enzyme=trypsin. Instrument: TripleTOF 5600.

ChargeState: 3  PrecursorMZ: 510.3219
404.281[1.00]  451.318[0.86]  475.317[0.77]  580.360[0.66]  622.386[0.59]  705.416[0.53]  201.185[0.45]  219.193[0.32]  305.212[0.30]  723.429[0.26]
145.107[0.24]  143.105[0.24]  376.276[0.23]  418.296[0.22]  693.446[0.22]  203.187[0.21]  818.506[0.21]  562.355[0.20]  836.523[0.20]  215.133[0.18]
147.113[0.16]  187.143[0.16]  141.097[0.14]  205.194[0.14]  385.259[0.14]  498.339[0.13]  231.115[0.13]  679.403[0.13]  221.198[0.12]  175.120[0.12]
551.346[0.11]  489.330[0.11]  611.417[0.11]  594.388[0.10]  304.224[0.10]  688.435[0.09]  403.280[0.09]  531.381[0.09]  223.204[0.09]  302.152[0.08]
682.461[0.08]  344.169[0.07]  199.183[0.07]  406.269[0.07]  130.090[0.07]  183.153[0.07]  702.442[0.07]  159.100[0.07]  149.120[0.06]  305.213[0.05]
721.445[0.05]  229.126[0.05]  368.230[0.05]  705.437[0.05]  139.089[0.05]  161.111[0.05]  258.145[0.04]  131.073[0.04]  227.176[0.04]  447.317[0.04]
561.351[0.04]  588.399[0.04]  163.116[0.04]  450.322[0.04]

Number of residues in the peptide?
Residue count: 8.

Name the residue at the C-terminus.
That is lysine (K).

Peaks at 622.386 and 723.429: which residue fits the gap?
Observed 101.043, residue mass 101.048, matched to threonine (T).

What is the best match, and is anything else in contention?
[+304.2054]-VAFTLLEK[+304.2054]
How sure: 0.99

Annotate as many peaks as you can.
y1 (451.318), y2 (580.360), y3 (693.446), b1 (404.281), b2 (475.317), b3 (622.386), b4 (723.429), b5 (836.523), y2-H2O (562.355), b5-H2O (818.506), a3 (594.388), internal LL (227.176), tag ion (305.213)

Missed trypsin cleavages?
Count: 0.

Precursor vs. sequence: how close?
theoretical_mz=510.3235; error=-3.1 ppm.

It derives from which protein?
Synaptobrevin homolog YKT6 (YKT6, O15498), residues 89 to 96.

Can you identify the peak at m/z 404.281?
The m/z 404.281 peak is b1, meaning the first residue (V), charge 1+.